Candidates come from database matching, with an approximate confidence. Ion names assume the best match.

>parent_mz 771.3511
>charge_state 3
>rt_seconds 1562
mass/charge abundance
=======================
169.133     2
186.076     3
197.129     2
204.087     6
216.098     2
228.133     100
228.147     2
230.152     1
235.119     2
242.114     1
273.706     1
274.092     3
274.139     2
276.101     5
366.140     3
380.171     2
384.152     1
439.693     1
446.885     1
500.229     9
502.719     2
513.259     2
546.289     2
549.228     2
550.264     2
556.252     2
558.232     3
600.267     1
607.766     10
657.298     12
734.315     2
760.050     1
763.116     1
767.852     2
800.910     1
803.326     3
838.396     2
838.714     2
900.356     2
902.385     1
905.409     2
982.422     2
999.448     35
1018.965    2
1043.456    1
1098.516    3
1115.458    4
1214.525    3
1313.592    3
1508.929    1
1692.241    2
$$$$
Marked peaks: 235.119 is b2, 242.114 is internal-GPS, 276.101 is y2, 380.171 is b3-H2O, 500.229 is y8++, 513.259 is internal-PVC[+57.0215]R, 549.228 is b10-H2O++, 556.252 is b5, 558.232 is b10++, 607.766 is b11++, 657.298 is b12++, 803.326 is y6, 900.356 is b8, 982.422 is y8-NH3, 999.448 is y8, 1018.965 is b18++, 1098.516 is y9, 1115.458 is b10, 1214.525 is b11, 1313.592 is b12
Match: HPYTGPSC[+57.0215]SQVVPVC[+57.0215]RPNPC[+57.0215]
ID confidence: fairly confident, 90%
Molecular formula: C97H150N30O30S3
Mass error: +0.8 ppm
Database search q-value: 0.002
Termini: one end was not made by the enzyme

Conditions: Sample details: material: serum. Proteolysis was carried out with trypsin. Fragmentation used: HCD.